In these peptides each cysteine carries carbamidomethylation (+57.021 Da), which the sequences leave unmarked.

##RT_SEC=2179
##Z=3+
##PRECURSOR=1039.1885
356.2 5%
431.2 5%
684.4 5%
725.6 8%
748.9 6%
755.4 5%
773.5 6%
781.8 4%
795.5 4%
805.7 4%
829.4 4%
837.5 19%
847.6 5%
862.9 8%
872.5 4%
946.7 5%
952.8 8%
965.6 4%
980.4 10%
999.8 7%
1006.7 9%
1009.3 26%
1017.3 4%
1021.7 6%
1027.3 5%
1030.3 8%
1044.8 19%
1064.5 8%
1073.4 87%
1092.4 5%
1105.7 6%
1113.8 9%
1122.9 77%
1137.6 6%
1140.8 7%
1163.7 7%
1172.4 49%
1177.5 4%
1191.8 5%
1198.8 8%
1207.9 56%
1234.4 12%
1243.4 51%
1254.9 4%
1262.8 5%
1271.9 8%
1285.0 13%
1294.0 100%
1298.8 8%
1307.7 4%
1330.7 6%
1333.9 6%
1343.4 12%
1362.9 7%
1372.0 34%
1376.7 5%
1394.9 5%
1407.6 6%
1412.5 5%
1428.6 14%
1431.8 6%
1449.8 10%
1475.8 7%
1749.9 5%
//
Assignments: 431.2 = b4 | 684.4 = b7-H2O | 725.6 = y14++ | 773.5 = b8 | 805.7 = y24+++ | 829.4 = y25+++ | 837.5 = y8 | 847.6 = y16++ | 872.5 = b9 | 980.4 = y18++ | 1009.3 = y19++ | 1044.8 = y20++ | 1064.5 = y21-H2O++ or y21-NH3++ | 1073.4 = y21++ | 1113.8 = y22-H2O++ | 1122.9 = y22++ | 1172.4 = y23++ | 1198.8 = y24-H2O++ | 1207.9 = y24++ | 1234.4 = y25-H2O++ | 1243.4 = y25++ | 1262.8 = y12-NH3 | 1285.0 = y26-H2O++ | 1294.0 = y26++ | 1333.9 = y13-NH3 | 1343.4 = y27++ | 1362.9 = y28-H2O++ | 1372.0 = y28++ | 1428.6 = y29++ | 1449.8 = y14
ID: EMLGVTAAVVGAGHEEDVALLTDGRFSGGTR (99%)
Molecular formula: C132H215N39O46S; Mass error: +1.0 ppm; Observed mass: 3114.544 Da; Residues whose order the peaks leave open: E1-M2, H14-E15, E16-D17, V18-D23, G24-R31

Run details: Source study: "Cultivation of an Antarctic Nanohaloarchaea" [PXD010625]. Recorded for this sample: run type: fraction series; organism: Candidatus Nanohaloarchaeum antarcticus with Halorubrum lacusprofundi (enrichment co-culture); material: cells (whole cell protein extract); extract: SDS-PAGE gel slice, in-gel trypsin digest; fraction: gel slice 52-95 kDa. The proteins underwent trypsin digestion. What were the spectra measured on? Orbitrap Fusion Lumos. Fragments were measured at unit resolution, so match them within 0.5 m/z.